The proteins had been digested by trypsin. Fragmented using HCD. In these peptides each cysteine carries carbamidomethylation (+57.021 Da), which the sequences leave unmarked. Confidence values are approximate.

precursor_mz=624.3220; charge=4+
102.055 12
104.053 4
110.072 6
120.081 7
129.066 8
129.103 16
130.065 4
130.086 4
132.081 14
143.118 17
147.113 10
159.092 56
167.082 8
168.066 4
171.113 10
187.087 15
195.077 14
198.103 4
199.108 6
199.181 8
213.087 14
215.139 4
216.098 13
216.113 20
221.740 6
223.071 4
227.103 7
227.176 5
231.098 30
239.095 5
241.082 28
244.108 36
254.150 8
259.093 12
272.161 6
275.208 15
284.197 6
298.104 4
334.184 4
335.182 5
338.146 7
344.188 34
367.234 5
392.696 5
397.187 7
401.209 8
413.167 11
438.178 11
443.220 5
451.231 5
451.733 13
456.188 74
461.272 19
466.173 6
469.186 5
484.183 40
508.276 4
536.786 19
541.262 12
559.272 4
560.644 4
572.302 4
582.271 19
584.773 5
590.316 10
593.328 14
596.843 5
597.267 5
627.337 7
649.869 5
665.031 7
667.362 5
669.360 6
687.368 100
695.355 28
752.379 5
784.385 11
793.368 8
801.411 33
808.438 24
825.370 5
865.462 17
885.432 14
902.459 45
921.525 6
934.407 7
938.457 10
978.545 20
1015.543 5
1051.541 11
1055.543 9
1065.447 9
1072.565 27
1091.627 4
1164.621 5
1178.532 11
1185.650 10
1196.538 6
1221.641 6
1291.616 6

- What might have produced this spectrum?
  1. EEGWLAEHMLILGITNPEGEKK (0.99)

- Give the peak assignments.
  147.113 → y1
275.208 → y2
461.272 → y4
590.316 → y5
687.368 → y6
344.188 → y6(2+)
801.411 → y7
401.209 → y7(2+)
902.459 → y8
451.733 → y8(2+)
1015.543 → y9
508.276 → y9(2+)
1072.565 → y10
536.786 → y10(2+)
1185.650 → y11
593.328 → y11(2+)
649.869 → y12(2+)
560.644 → y15(3+)
627.337 → y17(3+)
665.031 → y18(3+)
259.093 → b2
1196.538 → b10
129.103 → y1-H2O
130.086 → y1-NH3
572.302 → y5-H2O
669.360 → y6-H2O
335.182 → y6-H2O(2+)
784.385 → y7-NH3
392.696 → y7-NH3(2+)
885.432 → y8-NH3
443.220 → y8-NH3(2+)
1055.543 → y10-NH3
241.082 → b2-H2O
298.104 → b3-H2O
484.183 → b4-H2O
597.267 → b5-H2O
934.407 → b8-H2O
1065.447 → b9-H2O
1178.532 → b10-H2O
1291.616 → b11-H2O
102.055 → a1
231.098 → a2
143.118 → int. LG-CO
171.113 → int. LG
199.108 → int. PE-CO
199.181 → int. LI-CO
215.139 → int. IT
216.098 → int. TN
216.113 → int. GW-CO
227.103 → int. PE
227.176 → int. LI
244.108 → int. GW
254.150 → int. GIT-H2O
272.161 → int. GIT
284.197 → int. ILG
338.146 → int. AEH
413.167 → int. PEGE
451.231 → int. LAEH
469.186 → int. AEHM
541.262 → int. PEGEK
104.053 → immonium M
110.072 → immonium H
159.092 → immonium W

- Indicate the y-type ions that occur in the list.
  y1, y2, y4, y5, y6, y7, y8, y9, y10, y11, y12, y15, y17 and y18.

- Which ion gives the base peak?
  The ion at m/z 687.368 is y6, corresponding to the last 6 residues (PEGEKK), charge 1+.

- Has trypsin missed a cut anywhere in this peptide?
  The sequence shows 1: after K21.